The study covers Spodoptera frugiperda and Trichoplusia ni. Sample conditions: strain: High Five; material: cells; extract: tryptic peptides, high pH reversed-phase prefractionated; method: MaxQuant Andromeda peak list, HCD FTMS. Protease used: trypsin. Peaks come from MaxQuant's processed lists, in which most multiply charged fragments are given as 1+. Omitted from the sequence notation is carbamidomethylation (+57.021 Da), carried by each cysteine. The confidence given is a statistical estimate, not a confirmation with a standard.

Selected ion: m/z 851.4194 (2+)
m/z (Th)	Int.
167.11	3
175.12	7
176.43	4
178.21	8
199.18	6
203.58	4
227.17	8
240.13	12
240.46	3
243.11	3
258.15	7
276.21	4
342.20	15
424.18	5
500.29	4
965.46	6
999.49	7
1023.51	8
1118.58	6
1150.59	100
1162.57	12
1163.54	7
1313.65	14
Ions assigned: 175.12 is y1, 500.29 is y4, 1150.59 is y9, 1313.65 is y10, 258.15 is b3, 240.13 is b3-18
ID: ASVMYPYYQVPVER
Certainty: fairly high
Mods: none | Chemical formula: C79H116N18O22S | Intensity explained: 57% | Bond coverage: 5 of 13 | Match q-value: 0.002 | Protein: Matrix metalloproteinase-2-like isoform X1 (LOC113504570, A0A7E5WPT6) | Residues: 240-253 | Measured neutral mass: 1700.824 Da